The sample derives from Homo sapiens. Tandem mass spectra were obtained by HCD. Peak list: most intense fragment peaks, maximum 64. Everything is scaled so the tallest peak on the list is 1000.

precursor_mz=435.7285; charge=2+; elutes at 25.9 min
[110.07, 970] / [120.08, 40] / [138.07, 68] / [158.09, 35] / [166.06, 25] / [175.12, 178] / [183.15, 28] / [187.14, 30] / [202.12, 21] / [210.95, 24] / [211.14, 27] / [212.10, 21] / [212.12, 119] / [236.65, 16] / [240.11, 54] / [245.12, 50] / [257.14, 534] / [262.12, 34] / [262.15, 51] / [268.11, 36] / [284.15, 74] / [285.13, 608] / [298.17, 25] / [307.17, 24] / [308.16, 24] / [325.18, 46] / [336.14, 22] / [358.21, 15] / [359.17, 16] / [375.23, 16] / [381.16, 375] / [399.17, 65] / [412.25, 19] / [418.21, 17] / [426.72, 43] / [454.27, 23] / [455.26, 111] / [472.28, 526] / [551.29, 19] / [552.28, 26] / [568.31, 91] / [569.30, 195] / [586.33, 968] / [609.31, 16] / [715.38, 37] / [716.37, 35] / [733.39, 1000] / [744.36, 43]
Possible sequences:
1) HFNPLSR [99%]
PTMs: none
Monoisotopic mass: 869.4508 Da
Protein match: Superoxide dismutase [Cu-Zn] (SOD1, P00441)
Protein's organism: Homo sapiens
Order taken from the database: none
Labelled peaks:
175.12	y(1)
262.15	y(2)
375.23	y(3)
472.28	y(4)
236.65	y(4) 2+
586.33	y(5)
733.39	y(6)
285.13	b(2)
399.17	b(3)
609.31	b(5)
158.09	y(1)-NH3
245.12	y(2)-NH3
358.21	y(3)-NH3
454.27	y(4)-H2O
455.26	y(4)-NH3
568.31	y(5)-H2O
569.30	y(5)-NH3
715.38	y(6)-H2O
716.37	y(6)-NH3
381.16	b(3)-H2O
257.14	a(2)
426.72	precursor-H2O 2+
183.15	internal-PL-CO
211.14	internal-PL
212.10	internal-NP
262.12	internal-FN
298.17	internal-PLS
325.18	internal-NPL
359.17	internal-FNP
110.07	imm(H)
120.08	imm(F)